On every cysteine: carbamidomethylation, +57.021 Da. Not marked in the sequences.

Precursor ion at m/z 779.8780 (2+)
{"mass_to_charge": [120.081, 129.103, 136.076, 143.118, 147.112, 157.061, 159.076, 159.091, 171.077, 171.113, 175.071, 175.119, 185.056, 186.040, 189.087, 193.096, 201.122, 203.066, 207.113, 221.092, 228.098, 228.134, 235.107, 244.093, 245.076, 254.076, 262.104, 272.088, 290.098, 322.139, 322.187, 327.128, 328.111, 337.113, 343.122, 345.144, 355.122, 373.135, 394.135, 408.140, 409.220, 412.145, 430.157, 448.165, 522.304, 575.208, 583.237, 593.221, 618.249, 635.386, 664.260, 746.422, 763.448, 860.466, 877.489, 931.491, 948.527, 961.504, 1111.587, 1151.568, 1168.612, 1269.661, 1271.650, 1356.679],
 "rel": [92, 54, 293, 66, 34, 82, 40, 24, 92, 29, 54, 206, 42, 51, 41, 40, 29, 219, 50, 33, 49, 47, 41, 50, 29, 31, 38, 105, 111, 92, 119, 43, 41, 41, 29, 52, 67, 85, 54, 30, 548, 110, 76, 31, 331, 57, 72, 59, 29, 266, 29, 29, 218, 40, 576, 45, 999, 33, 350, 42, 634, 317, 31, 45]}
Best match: SN(deam)STGYANQLLSFR
Conf.: probable, 95%
Chemical formula: C67H103N19O24 | Monoisotopic mass: 1557.7423 Da | Error: -0.6 ppm | Explained intensity: 83% | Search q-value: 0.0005 | Measured neutral mass: 1557.741 Da
Marked peaks: 175.119 -> y1 | 322.187 -> y2 | 409.220 -> y3 | 522.304 -> y4 | 635.386 -> y5 | 763.448 -> y6 | 877.489 -> y7 | 948.527 -> y8 | 1111.587 -> y9 | 1168.612 -> y10 | 1269.661 -> y11 | 1356.679 -> y12 | 203.066 -> b2 | 290.098 -> b3 | 448.165 -> b5 | 746.422 -> y6-17 | 860.466 -> y7-17 | 185.056 -> b2-18 | 186.040 -> b2-17 | 272.088 -> b3-18 | 373.135 -> b4-18 | 430.157 -> b5-18 | 593.221 -> b6-18 | 664.260 -> b7-18 | 175.071 -> a2 | 262.104 -> a3 | 159.076 -> int. TG | 171.077 -> int. ST-18 | 189.087 -> int. ST | 193.096 -> int. GY-28 | 201.122 -> int. LS | 207.113 -> int. YA-28 | 221.092 -> int. GY | 235.107 -> int. YA | 322.139 -> int. TGY | 120.081 -> imm. F | 136.076 -> imm. Y

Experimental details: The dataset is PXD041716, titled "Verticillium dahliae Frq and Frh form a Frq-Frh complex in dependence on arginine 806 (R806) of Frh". Taxonomy: Verticillium dahliae JR2. Recorded for this sample: strain: JR2; material: mycelium; medium: simulated xylem medium; time: 2 days; extract: GFP pull-down eluate. Protease for the digest: trypsin. MS instrument: Q Exactive HF. Note that fragments of known charge are reported as if singly charged.